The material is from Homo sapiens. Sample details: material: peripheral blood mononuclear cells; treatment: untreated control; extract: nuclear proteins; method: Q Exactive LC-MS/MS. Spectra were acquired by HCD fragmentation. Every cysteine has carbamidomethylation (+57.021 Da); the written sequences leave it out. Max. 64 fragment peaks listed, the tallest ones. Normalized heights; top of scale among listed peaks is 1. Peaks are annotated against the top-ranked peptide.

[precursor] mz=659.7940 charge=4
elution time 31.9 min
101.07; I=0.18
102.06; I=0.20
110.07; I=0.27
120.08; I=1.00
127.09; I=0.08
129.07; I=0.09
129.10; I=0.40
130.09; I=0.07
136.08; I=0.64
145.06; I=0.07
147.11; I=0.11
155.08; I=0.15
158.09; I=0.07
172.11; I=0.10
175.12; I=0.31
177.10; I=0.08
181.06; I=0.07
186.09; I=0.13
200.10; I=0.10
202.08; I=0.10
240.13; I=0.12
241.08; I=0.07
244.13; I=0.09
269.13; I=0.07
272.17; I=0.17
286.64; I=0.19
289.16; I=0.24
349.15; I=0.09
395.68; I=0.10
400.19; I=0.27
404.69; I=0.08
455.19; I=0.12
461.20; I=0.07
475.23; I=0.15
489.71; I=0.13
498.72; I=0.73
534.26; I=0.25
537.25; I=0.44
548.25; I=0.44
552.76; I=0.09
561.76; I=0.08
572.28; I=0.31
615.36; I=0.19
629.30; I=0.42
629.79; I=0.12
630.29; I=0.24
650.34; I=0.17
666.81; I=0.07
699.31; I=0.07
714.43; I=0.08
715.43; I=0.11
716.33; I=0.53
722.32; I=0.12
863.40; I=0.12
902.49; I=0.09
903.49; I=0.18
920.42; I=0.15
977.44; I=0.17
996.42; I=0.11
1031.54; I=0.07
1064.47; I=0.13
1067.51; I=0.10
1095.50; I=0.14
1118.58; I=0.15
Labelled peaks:
immonium Q 101.07
immonium E 102.06
immonium H 110.07
immonium F 120.08
int GP-CO 127.09
immonium Y 136.08
int SG 145.06
int GP 155.08
y1-NH3 158.09
y1 175.12
int GQ 186.09
int SGG 202.08
y5 2+ 286.64
y2 289.16
int YGQ 349.15
b7-H2O 2+ 395.68
b3 400.19
b7 2+ 404.69
b8-H2O 2+ 461.20
y4 475.23
b9-H2O 2+ 489.71
b9 2+ 498.72
b4 537.25
b10 2+ 548.25
y5 572.28
y6 629.30
b11 2+ 629.79
y7-NH3 699.31
y7 716.33
b13 2+ 722.32
y8 863.40
y9 920.42
y10 977.44
b9 996.42
y11 1064.47
a10 1067.51
b10 1095.50
Match: RQDHPSSMGVYGQESGGFSGPGENR, probability 99%
Molecular formula: C108H162N36O40S
Intensity explained: 71%
Cleavages seen: 17 of 24
Neutral mass: 2635.147 Da
Order not shown by the fragments: R1-D3, P5-S7, M8-G9, G12-Q13, G22-E23